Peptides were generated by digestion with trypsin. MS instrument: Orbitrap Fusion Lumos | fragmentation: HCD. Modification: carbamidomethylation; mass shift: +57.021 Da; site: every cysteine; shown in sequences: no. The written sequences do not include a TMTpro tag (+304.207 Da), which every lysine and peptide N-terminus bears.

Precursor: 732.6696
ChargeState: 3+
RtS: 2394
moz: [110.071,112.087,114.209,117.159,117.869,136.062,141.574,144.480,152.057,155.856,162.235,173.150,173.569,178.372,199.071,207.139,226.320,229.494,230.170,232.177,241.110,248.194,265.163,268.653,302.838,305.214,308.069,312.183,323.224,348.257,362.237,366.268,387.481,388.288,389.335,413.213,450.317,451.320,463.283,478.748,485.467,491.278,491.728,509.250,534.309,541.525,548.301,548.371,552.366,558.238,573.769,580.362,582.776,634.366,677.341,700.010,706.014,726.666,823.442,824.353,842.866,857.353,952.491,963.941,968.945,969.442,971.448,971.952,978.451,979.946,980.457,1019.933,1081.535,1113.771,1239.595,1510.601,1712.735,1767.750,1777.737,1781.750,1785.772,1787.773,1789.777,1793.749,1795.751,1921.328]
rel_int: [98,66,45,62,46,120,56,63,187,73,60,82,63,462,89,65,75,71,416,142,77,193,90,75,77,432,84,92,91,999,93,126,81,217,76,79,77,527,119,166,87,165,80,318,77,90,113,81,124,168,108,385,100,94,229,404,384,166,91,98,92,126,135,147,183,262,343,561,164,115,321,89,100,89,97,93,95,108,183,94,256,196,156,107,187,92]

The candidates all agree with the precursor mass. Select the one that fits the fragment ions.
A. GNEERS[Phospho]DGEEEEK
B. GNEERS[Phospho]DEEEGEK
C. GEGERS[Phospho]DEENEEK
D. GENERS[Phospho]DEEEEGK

Pick C, GEGERS[Phospho]DEENEEK.

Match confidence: secure
Annotated peaks: y1 = 451.320, y2 = 580.362, y4 = 823.442, y5 = 952.491, y6 = 1081.535, b1 = 362.237, b2 = 491.278, b3 = 548.301, b4 = 677.341, b7^2 = 558.238, b7-H3PO4^2 = 509.250, b8-H3PO4^2 = 573.769, b12-H3PO4^2 = 824.353, a2 = 463.283, parent-H3PO4^3 = 700.010, parent-H2O^3 = 726.666, R-NH3 immonium = 112.087, cleaved tag = 305.214